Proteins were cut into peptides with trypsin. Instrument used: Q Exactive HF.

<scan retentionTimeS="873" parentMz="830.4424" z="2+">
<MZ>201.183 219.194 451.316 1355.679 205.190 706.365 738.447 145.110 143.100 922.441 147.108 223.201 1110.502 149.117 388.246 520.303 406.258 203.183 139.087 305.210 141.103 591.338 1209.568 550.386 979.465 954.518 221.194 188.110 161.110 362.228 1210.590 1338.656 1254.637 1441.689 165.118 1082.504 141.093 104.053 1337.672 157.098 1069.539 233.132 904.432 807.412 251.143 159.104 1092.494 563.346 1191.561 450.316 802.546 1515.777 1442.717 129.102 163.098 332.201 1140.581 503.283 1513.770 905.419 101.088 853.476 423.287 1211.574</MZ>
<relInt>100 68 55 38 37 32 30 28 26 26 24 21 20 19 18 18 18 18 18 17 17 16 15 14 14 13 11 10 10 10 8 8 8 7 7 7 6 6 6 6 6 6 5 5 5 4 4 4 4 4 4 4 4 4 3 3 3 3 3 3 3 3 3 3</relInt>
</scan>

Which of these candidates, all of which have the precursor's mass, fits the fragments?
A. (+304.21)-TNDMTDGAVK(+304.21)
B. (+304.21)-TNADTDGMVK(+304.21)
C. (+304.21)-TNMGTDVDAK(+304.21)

B, sequence (+304.21)-TNADTDGMVK(+304.21).

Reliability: 99%
Fragment assignments: y1 at 451.316; y2 at 550.386; y4 at 738.447; y5 at 853.476; y6 at 954.518; y7 at 1069.539; y8 at 1140.581; y9 at 1254.637; b1 at 406.258; b2 at 520.303; b3 at 591.338; b4 at 706.365; b5 at 807.412; b6 at 922.441; b7 at 979.465; b8 at 1110.502; b9 at 1209.568; b2-NH3 at 503.283; b6-H2O at 904.432; b6-NH3 at 905.419; b8-H2O at 1092.494; b9-H2O at 1191.561; a3 at 563.346; a8 at 1082.504; Imm-M at 104.053; whole tag at 305.210